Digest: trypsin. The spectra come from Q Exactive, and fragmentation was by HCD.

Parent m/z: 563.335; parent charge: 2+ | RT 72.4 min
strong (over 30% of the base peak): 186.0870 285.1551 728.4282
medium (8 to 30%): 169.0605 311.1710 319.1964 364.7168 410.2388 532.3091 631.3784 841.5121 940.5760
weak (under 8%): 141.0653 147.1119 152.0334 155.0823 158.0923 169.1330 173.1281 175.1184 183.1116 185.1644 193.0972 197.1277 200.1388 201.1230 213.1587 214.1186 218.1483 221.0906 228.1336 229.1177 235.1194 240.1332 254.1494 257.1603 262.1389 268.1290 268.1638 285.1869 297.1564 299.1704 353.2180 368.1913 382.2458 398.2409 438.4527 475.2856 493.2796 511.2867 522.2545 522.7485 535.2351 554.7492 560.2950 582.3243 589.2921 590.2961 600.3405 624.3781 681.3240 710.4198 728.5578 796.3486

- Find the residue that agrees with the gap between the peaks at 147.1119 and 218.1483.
  Subtraction gives 71.0364, which matches the residue mass of alanine (A) (71.0371).

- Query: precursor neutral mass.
  A neutral mass of 1124.655 Da follows from (m/z − 1.00728) × 2.

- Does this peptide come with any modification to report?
  None to report.

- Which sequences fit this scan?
  GQVLPVGGVTAK, probability 99%

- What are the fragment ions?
  y1 147.1119, y2 218.1483, y3 319.1964, y5 475.2856, y6 532.3091, y7 631.3784, y8 728.4282, y8²⁺ 364.7168, y9 841.5121, y10 940.5760, b2 186.0870, b3 285.1551, b4 398.2409, y2-H2O 200.1388, y2-NH3 201.1230, y8-H2O 710.4198, b2-NH3 169.0605, b3-NH3 268.1290, a2 158.0923, a3 257.1603, internal PV-CO 169.1330, internal VL-CO 185.1644, internal PV 197.1277, internal VL 213.1587, internal VGG 214.1186, internal QV 228.1336, internal PVG 254.1494, internal PVGG 311.1710, internal PVGGV 410.2388, internal PVGGVT 511.2867